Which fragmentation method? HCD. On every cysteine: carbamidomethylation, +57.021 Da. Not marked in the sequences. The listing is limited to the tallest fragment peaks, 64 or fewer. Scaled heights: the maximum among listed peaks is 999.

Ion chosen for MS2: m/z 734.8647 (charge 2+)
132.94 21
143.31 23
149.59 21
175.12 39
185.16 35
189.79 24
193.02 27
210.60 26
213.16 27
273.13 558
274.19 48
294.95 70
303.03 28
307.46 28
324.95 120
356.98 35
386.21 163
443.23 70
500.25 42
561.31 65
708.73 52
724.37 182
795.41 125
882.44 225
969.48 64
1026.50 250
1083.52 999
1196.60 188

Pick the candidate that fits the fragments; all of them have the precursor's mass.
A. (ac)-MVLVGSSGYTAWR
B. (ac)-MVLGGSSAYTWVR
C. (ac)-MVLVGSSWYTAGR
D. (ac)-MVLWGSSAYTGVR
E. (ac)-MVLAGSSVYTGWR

B, peptide (ac)-MVLGGSSAYTWVR. b and y ions matched in the spectrum: 5 for A, 14 for B, 5 for C, 6 for D and 5 for E.

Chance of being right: 99%
Fragment annotation:
m/z 175.12: y1
m/z 274.19: y2
m/z 561.31: y4
m/z 724.37: y5
m/z 795.41: y6
m/z 882.44: y7
m/z 969.48: y8
m/z 1026.50: y9
m/z 1083.52: y10
m/z 1196.60: y11
m/z 273.13: b2
m/z 386.21: b3
m/z 443.23: b4
m/z 500.25: b5
m/z 185.16: int. VL-CO
m/z 213.16: int. VL